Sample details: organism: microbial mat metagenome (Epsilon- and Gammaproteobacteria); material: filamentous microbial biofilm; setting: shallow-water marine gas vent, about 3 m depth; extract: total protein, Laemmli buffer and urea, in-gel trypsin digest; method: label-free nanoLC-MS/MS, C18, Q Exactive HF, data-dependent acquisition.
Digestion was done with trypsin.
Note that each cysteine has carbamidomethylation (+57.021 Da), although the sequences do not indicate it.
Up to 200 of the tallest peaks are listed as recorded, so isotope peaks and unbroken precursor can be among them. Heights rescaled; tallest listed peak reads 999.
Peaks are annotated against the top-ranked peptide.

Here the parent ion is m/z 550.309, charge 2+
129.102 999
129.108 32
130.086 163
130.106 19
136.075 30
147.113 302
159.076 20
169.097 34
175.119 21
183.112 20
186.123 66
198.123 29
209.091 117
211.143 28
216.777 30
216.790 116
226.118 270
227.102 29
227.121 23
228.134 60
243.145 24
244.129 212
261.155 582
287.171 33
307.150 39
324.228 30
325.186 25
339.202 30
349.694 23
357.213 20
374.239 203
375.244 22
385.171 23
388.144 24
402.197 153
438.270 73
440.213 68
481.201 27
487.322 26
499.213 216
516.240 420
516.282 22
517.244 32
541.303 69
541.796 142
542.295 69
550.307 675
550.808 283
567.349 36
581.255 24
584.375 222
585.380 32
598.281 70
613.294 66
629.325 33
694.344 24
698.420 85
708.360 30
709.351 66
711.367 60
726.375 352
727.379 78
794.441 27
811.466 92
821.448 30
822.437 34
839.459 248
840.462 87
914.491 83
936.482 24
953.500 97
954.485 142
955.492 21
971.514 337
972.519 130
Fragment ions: {"147.113": "y1 +K", "261.155": "y2 +N", "374.239": "y3 +I", "487.322": "y4 +I", "584.375": "y5 +P", "698.420": "y6 +N", "914.491": "y8 +TD", "971.514": "y9 +G", "186.123": "b2 +KG", "287.171": "b3 +T", "402.197": "b4 +D", "516.240": "b5 +N", "613.294": "b6 +P", "307.150": "b6²⁺", "726.375": "b7 +I", "839.459": "b8 +I", "953.500": "b9 +N", "129.102": "y1-H2O", "130.086": "y1-NH3", "243.145": "y2-H2O", "244.129": "y2-NH3", "357.213": "y3-NH3", "567.349": "y5-NH3", "954.485": "y9-NH3", "169.097": "b2-NH3", "385.171": "b4-NH3", "499.213": "b5-NH3", "708.360": "b7-H2O", "709.351": "b7-NH3", "821.448": "b8-H2O", "822.437": "b8-NH3", "936.482": "b9-NH3", "811.466": "a8", "541.303": "precursor-H2O²⁺", "541.796": "precursor-NH3²⁺", "550.307": "precursor²⁺", "159.076": "internal GT", "211.143": "internal PI", "228.134": "internal IN", "324.228": "internal PII", "325.186": "internal NPI", "388.144": "internal GTDN", "438.270": "internal NPII", "440.213": "internal DNPI", "130.106": "y1-H2O isotope", "375.244": "y3 isotope", "517.244": "b5 isotope", "542.295": "precursor-NH3²⁺ isotope", "550.808": "precursor²⁺ isotope", "585.380": "y5 isotope", "727.379": "b7 isotope", "840.462": "b8 isotope", "955.492": "y9-NH3 isotope", "972.519": "y9 isotope"}
What it could be:
* KGTDNPIINK | 0.75
* KGTDNPILNK | 0.25
The I/L forms fit the peaks equally well.
Observed mass: 1098.603 Da